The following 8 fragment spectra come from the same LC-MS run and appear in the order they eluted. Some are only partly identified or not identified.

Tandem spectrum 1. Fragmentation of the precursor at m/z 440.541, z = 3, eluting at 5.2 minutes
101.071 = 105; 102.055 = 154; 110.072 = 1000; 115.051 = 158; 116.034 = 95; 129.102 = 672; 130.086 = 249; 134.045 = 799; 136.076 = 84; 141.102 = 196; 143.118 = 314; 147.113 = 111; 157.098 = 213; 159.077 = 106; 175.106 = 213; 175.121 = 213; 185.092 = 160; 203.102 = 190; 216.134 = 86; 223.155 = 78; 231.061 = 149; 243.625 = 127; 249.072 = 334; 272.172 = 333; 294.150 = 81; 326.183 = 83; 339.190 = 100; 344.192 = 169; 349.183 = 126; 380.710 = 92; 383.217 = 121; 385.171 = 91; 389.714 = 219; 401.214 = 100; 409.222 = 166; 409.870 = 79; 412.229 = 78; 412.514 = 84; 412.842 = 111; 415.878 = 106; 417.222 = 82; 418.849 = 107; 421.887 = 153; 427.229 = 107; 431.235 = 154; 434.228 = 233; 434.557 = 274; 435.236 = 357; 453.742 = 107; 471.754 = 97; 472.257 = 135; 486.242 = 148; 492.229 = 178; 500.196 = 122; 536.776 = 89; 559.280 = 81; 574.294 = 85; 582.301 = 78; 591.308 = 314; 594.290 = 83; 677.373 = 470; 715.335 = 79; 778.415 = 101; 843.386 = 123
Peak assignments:
y1 +D 134.045
y2 +D 249.072
b2 +K[+114.0429]T 344.192
b3 +G 401.214
b5 +AS 559.280
b9^2+ 471.754
y1-H2O 116.034
y2-H2O 231.061
b2-H2O 326.183
b8-H2O^2+ 427.229
imm. E 102.055
Top hit: K[+114.0429]TGASKPSAEDD (prob. 98%)
Source protein: Probable histone H2A.1 (At1g51060, Q9C681); Stretches of unproven order: K1-T2, A4-S5, K6-A9

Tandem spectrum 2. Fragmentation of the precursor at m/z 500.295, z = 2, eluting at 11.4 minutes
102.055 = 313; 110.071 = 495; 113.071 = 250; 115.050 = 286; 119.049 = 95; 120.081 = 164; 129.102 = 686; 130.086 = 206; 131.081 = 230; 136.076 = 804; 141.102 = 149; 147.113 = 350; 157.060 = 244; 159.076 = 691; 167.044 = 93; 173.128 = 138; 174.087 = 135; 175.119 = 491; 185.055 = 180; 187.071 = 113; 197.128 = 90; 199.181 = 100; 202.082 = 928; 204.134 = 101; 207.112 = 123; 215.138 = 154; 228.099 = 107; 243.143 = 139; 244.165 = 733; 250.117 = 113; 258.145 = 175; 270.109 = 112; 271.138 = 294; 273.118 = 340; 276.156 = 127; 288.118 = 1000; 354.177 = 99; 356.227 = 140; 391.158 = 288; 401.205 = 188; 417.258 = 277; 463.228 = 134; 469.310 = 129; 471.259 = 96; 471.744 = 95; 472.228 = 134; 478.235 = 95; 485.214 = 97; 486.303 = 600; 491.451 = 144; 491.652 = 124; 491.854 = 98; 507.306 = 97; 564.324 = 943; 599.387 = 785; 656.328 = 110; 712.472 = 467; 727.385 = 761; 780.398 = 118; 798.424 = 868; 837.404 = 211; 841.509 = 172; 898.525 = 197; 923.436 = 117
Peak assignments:
y1 +K 147.113
y2 +P 244.165
y3 +K[+114.0429] 486.303
y4 +I 599.387
y5 +I 712.472
y6 +E 841.509
b2 +TG 159.076
b3 +E 288.118
b4 +I 401.205
y1-H2O 129.102
y1-NH3 130.086
b3-H2O 270.109
a2 131.081
IIK[+114.0429] internal 469.310
imm. E 102.055
Top hit: TGEIIK[+114.0429]PK (prob. 99%)
Stretches of unproven order: T1-G2

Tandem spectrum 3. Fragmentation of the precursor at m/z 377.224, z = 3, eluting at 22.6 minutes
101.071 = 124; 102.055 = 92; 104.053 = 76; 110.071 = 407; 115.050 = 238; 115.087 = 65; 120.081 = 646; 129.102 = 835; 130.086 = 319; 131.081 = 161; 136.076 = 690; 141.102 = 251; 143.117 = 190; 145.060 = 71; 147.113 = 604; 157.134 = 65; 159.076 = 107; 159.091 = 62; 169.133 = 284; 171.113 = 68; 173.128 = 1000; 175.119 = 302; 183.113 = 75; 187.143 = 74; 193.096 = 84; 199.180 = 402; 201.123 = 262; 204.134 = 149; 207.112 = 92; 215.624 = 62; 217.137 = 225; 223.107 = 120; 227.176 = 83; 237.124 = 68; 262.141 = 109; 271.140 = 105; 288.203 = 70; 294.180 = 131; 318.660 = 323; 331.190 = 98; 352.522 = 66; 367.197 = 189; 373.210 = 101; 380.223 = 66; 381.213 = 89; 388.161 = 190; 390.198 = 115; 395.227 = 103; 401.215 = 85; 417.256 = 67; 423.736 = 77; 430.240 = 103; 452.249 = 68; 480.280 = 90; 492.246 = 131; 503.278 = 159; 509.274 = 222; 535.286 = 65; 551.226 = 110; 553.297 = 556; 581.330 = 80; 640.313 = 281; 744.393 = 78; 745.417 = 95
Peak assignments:
y1 +R 175.119
y9^2+ 452.249
b2 +LL 227.176
a2 199.180
Top hit: LLSSSTVAVPR (prob. 40%) / LGVVSKDLNGK (prob. 15%) / none of these (prob. 45%)
More than one peptide fits the precursor and some of the fragments.

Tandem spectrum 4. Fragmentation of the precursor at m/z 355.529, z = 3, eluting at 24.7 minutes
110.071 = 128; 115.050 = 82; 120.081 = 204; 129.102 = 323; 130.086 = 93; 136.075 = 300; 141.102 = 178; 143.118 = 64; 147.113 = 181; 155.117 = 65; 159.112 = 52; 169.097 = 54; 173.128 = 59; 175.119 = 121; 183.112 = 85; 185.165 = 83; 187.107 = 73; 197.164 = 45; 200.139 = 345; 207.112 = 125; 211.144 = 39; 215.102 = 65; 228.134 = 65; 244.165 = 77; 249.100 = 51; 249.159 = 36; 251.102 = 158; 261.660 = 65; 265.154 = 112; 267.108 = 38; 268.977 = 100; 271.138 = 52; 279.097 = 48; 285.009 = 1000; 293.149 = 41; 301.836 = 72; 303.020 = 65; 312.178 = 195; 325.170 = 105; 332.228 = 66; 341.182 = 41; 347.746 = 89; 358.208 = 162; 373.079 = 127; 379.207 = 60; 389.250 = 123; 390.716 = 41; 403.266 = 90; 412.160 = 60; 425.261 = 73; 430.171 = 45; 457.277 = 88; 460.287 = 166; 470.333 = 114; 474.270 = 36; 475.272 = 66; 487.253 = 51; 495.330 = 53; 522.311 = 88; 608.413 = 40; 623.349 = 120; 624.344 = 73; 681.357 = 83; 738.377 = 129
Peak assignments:
y1 +K 147.113
y2 +K[+114.0429] 389.250
y3 +A 460.287
y4 +Y 623.349
y4^2+ 312.178
y5 +D 738.377
b2 +NL 228.134
y1-H2O 129.102
y1-NH3 130.086
a2 200.139
imm. Y 136.075
Top hit: NLVDYAK[+114.0429]K (prob. 99%)
Stretches of unproven order: N1-L2

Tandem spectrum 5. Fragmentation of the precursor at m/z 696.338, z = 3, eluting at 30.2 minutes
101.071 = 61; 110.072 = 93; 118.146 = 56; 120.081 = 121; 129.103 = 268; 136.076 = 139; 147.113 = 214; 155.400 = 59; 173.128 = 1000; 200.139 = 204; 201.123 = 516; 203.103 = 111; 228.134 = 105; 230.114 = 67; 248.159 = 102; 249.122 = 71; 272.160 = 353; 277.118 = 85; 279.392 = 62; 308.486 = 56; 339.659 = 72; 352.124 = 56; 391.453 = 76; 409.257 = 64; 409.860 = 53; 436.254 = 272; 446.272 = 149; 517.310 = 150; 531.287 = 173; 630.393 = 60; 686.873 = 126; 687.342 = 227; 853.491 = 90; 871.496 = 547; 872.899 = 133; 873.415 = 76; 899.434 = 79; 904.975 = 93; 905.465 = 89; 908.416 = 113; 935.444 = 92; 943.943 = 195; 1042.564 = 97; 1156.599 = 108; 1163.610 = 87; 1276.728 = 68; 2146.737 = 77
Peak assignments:
y1 +K 147.113
y3 +GK[+114.0429] 446.272
y4 +A 517.310
y5 +L 630.393
y8 +PGS 871.496
y8^2+ 436.254
y10 +GN 1042.564
y11 +N 1156.599
y16^2+ 872.899
y17^2+ +A 908.416
y18^2+ +A 943.943
b2 +SL 201.123
b3 +A 272.160
y1-H2O 129.103
y8-H2O 853.491
y17-H2O^2+ 899.434
y18-NH3^2+ 935.444
a2 173.128
AAS internal 230.114
imm. Q 101.071
Top hit: SLAASEDQENGNPGSLAGK[+114.0429]K (prob. 99%)
Stretches of unproven order: S1-L2, S5-E9, G11-N12, P13-S15, G18-K19

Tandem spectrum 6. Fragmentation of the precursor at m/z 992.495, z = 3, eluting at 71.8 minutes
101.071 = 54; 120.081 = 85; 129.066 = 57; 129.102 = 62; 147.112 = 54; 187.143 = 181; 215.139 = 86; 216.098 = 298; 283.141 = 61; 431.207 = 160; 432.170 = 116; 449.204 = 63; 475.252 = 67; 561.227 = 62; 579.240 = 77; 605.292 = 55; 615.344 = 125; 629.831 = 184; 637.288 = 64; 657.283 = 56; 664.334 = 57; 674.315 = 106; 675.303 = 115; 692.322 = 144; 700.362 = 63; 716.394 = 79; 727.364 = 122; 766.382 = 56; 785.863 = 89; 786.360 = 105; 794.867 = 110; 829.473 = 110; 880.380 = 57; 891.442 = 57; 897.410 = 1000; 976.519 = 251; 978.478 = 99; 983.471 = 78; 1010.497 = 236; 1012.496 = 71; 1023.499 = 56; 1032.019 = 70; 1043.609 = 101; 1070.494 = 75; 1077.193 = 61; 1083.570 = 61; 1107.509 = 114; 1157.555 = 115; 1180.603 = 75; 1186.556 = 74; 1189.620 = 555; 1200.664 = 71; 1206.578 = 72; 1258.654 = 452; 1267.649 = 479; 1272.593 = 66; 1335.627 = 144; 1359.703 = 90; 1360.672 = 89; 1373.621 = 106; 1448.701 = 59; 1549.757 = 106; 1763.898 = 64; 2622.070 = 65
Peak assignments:
y7 766.382
y9 +PI 976.519
y12 +PGQ 1258.654
y12^2+ 629.831
y13 +T 1359.703
b3 +MGK[+114.0429] 431.207
b10 1070.494
b14^2+ 727.364
imm. Q 101.071
Top hit: MGK[+114.0429]PDPSTAALAQAYTPGQPIQGYGVSR (prob. 90%)
Stretches of unproven order: M1-K3, P4-A10, L11-A14, P17-Q19, P20-I21, Q22-R28

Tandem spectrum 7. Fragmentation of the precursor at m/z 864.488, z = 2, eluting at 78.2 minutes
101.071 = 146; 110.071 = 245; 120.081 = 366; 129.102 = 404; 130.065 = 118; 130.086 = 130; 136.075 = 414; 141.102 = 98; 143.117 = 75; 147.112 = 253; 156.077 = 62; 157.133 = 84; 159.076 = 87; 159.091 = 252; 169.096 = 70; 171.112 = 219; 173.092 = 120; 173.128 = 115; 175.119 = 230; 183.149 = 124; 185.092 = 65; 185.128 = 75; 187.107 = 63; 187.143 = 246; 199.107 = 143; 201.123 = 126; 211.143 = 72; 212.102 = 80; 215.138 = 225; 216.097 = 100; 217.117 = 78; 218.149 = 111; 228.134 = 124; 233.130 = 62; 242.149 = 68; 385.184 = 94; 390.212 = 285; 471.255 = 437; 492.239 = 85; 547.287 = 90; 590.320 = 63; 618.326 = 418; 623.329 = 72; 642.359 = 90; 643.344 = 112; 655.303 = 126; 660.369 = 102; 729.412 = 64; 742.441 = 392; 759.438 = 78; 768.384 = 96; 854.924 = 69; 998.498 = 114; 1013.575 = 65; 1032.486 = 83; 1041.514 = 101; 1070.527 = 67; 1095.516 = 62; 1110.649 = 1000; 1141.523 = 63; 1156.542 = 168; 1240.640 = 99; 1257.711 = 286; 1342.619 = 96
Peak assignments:
y1 +K 147.112
y7 742.441
y11 1110.649
y12 +F 1257.711
b3 +DLK[+114.0429] 471.255
b4 +F 618.326
y1-H2O 129.102
y1-NH3 130.086
a2 201.123
imm. Q 101.071
imm. F 120.081
Top hit: DLK[+114.0429]FPASIPASLQVK (prob. 90%)
Stretches of unproven order: D1-K3, P5-I8, P9-V14

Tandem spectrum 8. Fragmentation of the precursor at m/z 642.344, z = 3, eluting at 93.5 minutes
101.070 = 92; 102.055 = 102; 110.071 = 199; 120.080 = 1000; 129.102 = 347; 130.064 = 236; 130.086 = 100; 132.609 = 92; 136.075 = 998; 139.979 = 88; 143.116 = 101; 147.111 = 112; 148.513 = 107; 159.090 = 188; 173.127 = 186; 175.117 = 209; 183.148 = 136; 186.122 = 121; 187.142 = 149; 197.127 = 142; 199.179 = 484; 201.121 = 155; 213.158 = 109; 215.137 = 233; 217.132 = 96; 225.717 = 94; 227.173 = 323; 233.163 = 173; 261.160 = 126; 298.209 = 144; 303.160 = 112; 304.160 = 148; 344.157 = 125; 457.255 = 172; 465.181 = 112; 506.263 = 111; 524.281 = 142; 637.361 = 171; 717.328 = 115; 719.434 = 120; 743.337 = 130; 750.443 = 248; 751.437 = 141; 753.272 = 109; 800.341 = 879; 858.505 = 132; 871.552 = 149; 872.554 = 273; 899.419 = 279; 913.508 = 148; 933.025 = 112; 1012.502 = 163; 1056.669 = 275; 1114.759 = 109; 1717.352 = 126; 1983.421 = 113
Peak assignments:
y1 +R 175.117
y2 +E 304.160
y5 +FYE 743.337
y7 +VG 899.419
y8 +L 1012.502
b6 637.361
b7 +I 750.443
b8 +Y 913.508
a2 183.148
PNLAQ internal 524.281
imm. Q 101.070
imm. E 102.055
imm. F 120.080
imm. Y 136.075
Top hit: IPNLAQIYLVGFYEER (prob. 90%)
Stretches of unproven order: I1-Q6, V10-G11, F12-E14

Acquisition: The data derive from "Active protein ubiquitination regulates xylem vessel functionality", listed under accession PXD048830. The sample was taken from Arabidopsis thaliana. Experimental condition: material: seedling; treatment: dexamethasone (DEX); dose: 10 uM; time: 6 h; medium: Murashige and Skoog medium; extract: ubiquitin remnant (K-ε-GG) peptide immunoprecipitation. The digesting enzyme was trypsin. Mass spectrometer: Q Exactive Plus. Fragmentation method: HCD.